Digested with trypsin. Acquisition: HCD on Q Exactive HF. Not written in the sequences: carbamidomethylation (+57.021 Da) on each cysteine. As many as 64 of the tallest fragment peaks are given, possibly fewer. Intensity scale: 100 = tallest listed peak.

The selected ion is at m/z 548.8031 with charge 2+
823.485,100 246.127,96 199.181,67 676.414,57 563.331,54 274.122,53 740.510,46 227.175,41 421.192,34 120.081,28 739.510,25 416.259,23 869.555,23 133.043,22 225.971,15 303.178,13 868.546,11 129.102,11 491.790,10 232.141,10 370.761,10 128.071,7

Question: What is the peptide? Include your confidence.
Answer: CLFLFIAGR, 99%

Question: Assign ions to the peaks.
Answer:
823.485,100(y7) 246.127,96(a2) 199.181,67(unassigned) 676.414,57(y6) 563.331,54(y5) 274.122,53(b2) 740.510,46(unassigned) 227.175,41(unassigned) 421.192,34(b3) 120.081,28(imm. F) 739.510,25(unassigned) 416.259,23(y4) 869.555,23(unassigned) 133.043,22(a1) 225.971,15(unassigned) 303.178,13(y3) 868.546,11(unassigned) 129.102,11(unassigned) 491.790,10(unassigned) 232.141,10(y2) 370.761,10(unassigned) 128.071,7(unassigned)

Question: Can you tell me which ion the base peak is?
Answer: The m/z 823.485 peak is y7, meaning the last 7 residues (FLFIAGR), charge 1+.

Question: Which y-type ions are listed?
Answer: y2, y3, y4, y5, y6 and y7.

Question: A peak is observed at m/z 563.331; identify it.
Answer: The ion observed at m/z 563.331 is y5. It represents the last 5 residues (FIAGR), charge 1+.

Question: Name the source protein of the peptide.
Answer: Glycogen [starch] synthase (gys1, A0A8D3D1B1), residues 335 to 343 (not unique: other genes encoding it, 1).